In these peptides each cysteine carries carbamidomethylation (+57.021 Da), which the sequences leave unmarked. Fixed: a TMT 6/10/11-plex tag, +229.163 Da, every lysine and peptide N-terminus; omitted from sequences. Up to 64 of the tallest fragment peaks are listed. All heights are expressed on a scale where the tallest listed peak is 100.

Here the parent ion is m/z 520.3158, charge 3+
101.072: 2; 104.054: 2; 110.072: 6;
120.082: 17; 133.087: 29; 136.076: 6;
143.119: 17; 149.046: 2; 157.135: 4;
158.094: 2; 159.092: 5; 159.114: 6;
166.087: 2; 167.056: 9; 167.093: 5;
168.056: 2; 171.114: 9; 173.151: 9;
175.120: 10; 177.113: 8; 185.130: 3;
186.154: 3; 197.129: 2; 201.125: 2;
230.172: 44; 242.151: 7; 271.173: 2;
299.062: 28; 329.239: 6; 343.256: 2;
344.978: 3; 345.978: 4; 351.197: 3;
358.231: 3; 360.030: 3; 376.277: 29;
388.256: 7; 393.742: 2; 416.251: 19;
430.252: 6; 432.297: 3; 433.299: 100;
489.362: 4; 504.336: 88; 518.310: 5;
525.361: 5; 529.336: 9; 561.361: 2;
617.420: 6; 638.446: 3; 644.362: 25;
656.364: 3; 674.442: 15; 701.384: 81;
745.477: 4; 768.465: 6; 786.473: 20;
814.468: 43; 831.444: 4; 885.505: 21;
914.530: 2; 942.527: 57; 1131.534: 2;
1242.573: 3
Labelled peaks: y1+ = 376.277, y2+ = 433.299, y3+ = 504.336, y4+ = 617.420, y5+ = 674.442, y6+ = 745.477, b1+ = 416.251, b2+ = 529.336, b3+ = 644.362, b4+ = 701.384, b5+ = 814.468, b6+ = 885.505, b7+ = 942.527, a1+ = 388.256, a5+ = 786.473, a7+ = 914.530, int GI-CO = 143.119, int IA-CO = 157.135, int GI = 171.114, int IA = 185.130, int GIA = 242.151, Imm-W = 159.092, tag ion = 230.172
Proposed peptide: WIDGIAGLAGK
Estimated probability: 0.99
PTMs: only the fixed ones; Chemical formula: C67[13C]8H121N15[15N]2O18; Calculated mass: 1557.9285 Da; Protein match: Ubiquinone biosynthesis O-methyltransferase (ubiG, Q0KDI7); Species: Cupriavidus necator; Measured neutral mass: 1557.926 Da; Residues whose order the peaks leave open: none

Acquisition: Material from Cupriavidus necator H16 was analysed. Recorded for this sample: strain: H16; material: cells. Proteins were proteolysed with trypsin. Instrument | Q Exactive. Where isotope peaks gave a fragment's charge, it was converted to its singly charged m/z.